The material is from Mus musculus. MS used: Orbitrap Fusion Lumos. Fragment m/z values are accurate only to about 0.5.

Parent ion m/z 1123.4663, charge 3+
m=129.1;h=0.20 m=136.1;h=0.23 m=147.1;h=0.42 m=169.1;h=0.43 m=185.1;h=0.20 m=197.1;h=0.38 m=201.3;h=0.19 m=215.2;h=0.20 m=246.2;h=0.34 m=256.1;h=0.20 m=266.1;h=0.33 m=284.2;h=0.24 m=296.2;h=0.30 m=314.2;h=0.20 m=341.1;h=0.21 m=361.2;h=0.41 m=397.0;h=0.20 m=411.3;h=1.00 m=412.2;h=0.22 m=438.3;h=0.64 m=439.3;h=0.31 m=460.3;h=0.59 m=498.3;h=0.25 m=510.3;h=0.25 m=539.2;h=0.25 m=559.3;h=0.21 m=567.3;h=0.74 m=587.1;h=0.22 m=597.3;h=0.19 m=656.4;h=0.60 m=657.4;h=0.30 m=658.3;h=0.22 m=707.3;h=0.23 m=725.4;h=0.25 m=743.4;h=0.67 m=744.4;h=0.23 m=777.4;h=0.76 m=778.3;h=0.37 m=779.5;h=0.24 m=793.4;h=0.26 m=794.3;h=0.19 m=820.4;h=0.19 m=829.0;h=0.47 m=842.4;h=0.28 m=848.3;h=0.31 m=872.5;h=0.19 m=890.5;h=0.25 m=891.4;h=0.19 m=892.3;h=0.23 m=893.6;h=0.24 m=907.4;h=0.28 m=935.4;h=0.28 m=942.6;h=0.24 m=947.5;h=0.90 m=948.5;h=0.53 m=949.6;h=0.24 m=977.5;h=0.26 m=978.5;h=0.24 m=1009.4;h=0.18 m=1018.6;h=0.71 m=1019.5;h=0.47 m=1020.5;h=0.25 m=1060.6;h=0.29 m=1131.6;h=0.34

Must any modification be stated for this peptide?
Yes, the peptide is modified: phosphorylation on T13, phosphorylation on S15 and phosphorylation on S17.

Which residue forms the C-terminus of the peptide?
K (lysine).

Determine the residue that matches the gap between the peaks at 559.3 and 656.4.
Delta = 97.1; match: proline (P) (residue mass 97.1).

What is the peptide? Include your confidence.
SAPPAGDEPLAET[+79.9663]ES[+79.9663]ES[+79.9663]EAELAGFSPVVDVK
Confidence: 95%

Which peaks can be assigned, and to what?
129.1: y1-18; 147.1: y1; 246.2: y2; 256.1: b3; 361.2: y3; 460.3: y4; 559.3: y5; 656.4: y6; 657.4: y6 M+1; 707.3: b8-18; 725.4: b8; 743.4: y7; 744.4: y7 M+1; 872.5: y8-18; 890.5: y8; 907.4: a10; 935.4: b10; 947.5: y9; 948.5: y9 M+1; 1018.6: y10; 1131.6: y11

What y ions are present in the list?
y1, y2, y3, y4, y5, y6, y7, y8, y9, y10 and y11.

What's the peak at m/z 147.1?
The annotation at m/z 147.1 is y1, which stands for the last residue (K), charge 1+.

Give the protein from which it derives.
Reticulophagy regulator 2 (Retreg2, Q6NS82), residues 262 to 292.